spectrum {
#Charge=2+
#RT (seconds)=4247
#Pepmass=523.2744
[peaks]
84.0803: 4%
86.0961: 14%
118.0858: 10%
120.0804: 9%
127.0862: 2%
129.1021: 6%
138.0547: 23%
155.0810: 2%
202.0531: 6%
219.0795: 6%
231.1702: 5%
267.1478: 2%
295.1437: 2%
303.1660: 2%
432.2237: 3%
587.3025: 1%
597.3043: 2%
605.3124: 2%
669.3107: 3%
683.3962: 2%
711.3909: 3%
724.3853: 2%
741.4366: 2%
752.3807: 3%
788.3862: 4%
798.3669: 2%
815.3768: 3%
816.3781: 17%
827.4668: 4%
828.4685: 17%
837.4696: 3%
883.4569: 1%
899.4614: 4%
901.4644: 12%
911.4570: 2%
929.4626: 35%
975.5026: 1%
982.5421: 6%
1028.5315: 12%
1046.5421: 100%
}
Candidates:
1. AM[+15.9949]SSKFFLV: highly likely
Chemical formula: C49H76N10O13S | Calculated monoisotopic mass: 1044.5314 Da | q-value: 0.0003 | Source protein: Protein Wnt-5a (WNT5A, P41221) | Position in protein: 20-28 | Residues the ladder does not order: A1-M2, S3-F7
Fragment ions: 118.0858: y1, 231.1702: y2, 827.4668: y7, 219.0795: b2, 815.3768: b7, 155.0810: b2-CH4SO, 84.0803: imm. K-NH3, 86.0961: imm. L/I, 120.0804: imm. F

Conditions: The biological source of the sample is Homo sapiens. Sample details: run type: fraction series; strain: SK-N-MC expressing HLA-A*02:01; material: cells; health: Ewing sarcoma; treatment: untreated; extract: HLA class I peptides (bb7.2 immunoprecipitation); fraction: 3. Was there a digestion step? No, the peptides were measured without protease treatment. The peptides were measured on Orbitrap Fusion.